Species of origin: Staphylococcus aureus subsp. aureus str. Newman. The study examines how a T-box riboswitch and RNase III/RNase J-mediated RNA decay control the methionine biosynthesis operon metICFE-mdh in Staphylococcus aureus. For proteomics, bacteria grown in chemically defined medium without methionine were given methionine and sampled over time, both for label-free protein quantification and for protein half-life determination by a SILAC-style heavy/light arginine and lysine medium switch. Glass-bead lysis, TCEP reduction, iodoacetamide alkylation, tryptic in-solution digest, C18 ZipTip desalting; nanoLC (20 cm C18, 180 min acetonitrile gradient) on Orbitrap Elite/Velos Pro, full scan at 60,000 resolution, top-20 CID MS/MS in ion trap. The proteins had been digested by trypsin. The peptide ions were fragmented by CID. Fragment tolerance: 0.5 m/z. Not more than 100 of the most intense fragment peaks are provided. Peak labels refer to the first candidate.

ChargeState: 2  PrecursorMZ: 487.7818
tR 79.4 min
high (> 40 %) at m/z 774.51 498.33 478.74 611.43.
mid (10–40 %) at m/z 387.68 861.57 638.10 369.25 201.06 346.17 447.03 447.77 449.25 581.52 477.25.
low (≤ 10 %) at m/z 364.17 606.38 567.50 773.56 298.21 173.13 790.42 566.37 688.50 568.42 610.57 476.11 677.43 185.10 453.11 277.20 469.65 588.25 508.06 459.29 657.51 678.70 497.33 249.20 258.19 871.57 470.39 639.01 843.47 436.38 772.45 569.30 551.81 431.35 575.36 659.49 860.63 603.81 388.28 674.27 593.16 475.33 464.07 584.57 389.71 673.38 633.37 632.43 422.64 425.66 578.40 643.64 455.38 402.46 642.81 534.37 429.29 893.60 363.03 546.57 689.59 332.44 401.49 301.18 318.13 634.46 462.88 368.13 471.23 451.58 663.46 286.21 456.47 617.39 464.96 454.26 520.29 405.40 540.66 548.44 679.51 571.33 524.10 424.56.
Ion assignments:
173.13 → a2
185.10 → y1
201.06 → b2
298.21 → y2
346.17 → b3-H2O
364.17 → b3
369.25 → y3
387.68 → y6++
431.35 → y7++
449.25 → a4
459.29 → b4-H2O
477.25 → b4
478.74 → precursor-H2O++
498.33 → y4
588.25 → b5-H2O
606.38 → b5
611.43 → y5
677.43 → b6
772.45 → b7-H2O
774.51 → y6
790.42 → b7
843.47 → y7-H2O
861.57 → y7
Sequences that fit:
1) LSYLEAIR[Label:13C(6)15N(4)], very high
Modifications: a heavy SILAC label on R8 | Elemental formula: C38[13C]6H73N7[15N]4O13 | Precursor error: +1.9 ppm | Matched intensity: 66% | Cleavages seen: 7 of 7 | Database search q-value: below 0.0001 | From protein: Pyruvate dehydrogenase E1 component subunit beta (NWMN_1422, A0A0H3KGN6) | Neutral mass: 973.549 Da